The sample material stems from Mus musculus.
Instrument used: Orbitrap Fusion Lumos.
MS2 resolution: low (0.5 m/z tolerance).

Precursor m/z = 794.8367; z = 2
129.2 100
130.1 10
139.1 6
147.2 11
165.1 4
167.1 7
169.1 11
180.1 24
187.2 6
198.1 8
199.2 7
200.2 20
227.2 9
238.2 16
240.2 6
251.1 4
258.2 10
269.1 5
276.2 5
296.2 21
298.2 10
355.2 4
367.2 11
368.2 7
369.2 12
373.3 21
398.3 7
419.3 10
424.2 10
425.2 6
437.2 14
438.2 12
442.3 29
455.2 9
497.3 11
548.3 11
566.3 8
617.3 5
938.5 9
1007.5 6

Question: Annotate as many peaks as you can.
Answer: y1 +K at 147.2 | y2 +E at 276.2 | y3 +P at 373.3 | b2 +EG at 187.2 | b3 +A at 258.2 | y1-H2O at 129.2 | y3-H2O at 355.2 | y4-H3PO4 at 442.3 | y9-H3PO4 at 938.5 | y11-H3PO4^2 at 617.3 | b2-H2O at 169.1 | b3-H2O at 240.2 | b4-NH3 at 369.2 | b5-H3PO4 at 455.2

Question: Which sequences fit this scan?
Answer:
#1 EGAKS[Phospho]PAEAKS[Phospho]PEK	99%

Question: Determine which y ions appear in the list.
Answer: y1, y2 and y3.

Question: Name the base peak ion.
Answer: The signal at m/z 129.2 corresponds to y1-H2O, namely the last residue (K), charge 1+ after loss of water.

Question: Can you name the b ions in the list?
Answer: b2 and b3.